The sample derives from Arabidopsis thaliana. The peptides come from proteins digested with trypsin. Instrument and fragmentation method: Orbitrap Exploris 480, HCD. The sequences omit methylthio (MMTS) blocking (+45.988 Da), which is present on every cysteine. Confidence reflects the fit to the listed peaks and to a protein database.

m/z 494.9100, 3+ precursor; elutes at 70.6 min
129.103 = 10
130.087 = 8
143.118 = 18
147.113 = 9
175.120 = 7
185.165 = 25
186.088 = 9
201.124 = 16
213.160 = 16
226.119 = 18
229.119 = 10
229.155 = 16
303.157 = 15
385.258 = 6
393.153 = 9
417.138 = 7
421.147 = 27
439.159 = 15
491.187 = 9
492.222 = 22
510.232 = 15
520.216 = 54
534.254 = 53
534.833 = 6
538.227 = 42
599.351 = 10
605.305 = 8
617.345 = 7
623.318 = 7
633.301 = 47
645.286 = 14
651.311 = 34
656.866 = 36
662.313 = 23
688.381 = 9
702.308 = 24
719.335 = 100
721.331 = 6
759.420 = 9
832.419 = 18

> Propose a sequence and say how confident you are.
EGDHVIIGQCRPL - secure, 99%

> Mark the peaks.
int VI-CO at 185.17, int GQ at 186.09, int VI at 213.16, y2 at 229.16, y3 at 385.26, b4-H2O at 421.15, b4 at 439.16, int GQCR at 491.19, a5 at 510.23, b5-H2O at 520.22, y4 at 534.25, b5 at 538.23, a6 at 623.32, b6-H2O at 633.30, y5-NH3 at 645.29, b6 at 651.31, y5 at 662.31, y6-NH3 at 702.31, y6 at 719.34, y7 at 832.42

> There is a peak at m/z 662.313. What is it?
It is y5 at m/z 662.313: the last 5 residues (QCRPL), charge 1+.

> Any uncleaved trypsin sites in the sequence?
None were missed.

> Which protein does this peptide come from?
Small ribosomal subunit protein uS17x (RPS11C, P42733), residues 120 to 132.

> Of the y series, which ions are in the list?
y2, y3, y4, y5, y6 and y7.